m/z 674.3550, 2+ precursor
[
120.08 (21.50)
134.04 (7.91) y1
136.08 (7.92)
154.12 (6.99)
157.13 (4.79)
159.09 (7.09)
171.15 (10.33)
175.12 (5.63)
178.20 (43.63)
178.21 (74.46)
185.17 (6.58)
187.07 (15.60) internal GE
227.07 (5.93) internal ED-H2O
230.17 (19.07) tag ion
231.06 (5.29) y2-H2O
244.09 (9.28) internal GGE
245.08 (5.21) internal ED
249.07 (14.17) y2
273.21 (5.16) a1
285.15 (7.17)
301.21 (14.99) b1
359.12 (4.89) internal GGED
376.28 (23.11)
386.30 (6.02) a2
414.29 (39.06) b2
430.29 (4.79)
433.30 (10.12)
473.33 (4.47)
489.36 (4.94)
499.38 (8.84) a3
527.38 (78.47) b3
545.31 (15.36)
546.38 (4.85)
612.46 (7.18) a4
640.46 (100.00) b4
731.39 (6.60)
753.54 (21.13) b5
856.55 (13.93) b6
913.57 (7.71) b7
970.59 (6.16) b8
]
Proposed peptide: [TMT6plex]-ALLLLCGGEDD
Probability correct: 99%
Other possibilities: none found
Modified residues: a TMT 6/10/11-plex tag on the N-terminus
Chemical formula: C55[13C]4H99N12[15N]O20S
Theoretical neutral mass: 1346.6955 Da
Error: -0.0 ppm
Matched intensity: 59%
Bonds covered: 10 of 10
Protein match: Annexin A5 (Anxa5, P48036)
Protein's organism: Mus musculus
Measured neutral mass: 1346.695 Da

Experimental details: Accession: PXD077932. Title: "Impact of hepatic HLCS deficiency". Material from Mus musculus was analysed. Experimental condition: run type: fraction series; material: liver; genotype: Hlcs floxed; time: 24 h fasted; tmt mix: eGFP-injected control and iCre-injected Hlcs liver knockout; fraction: 5. Digested with trypsin. Tandem mass spectra were obtained on Orbitrap Fusion Lumos by means of HCD fragmentation.